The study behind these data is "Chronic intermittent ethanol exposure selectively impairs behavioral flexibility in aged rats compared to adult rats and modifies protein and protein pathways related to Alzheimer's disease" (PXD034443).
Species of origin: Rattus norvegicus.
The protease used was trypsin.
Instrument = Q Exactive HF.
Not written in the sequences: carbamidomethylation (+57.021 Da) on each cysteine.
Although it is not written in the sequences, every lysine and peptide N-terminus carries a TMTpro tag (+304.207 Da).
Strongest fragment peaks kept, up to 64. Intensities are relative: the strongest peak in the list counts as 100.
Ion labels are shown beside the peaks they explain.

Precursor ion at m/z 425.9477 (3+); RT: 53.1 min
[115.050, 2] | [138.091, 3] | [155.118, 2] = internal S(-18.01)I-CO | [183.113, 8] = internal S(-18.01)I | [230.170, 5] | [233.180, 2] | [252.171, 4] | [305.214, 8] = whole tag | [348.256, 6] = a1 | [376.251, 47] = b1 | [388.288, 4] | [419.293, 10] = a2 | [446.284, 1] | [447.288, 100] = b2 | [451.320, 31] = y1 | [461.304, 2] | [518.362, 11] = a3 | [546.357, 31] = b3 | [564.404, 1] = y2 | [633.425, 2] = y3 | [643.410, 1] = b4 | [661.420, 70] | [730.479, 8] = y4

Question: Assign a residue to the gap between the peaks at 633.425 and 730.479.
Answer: The gap comes to 97.054. The residue that fits is proline (P), residue mass 97.053.

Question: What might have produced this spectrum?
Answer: AAVPS(-18.01)IK (90%)

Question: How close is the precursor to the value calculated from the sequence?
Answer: m/z calculated: 425.9475. Resulting error: +0.4 ppm.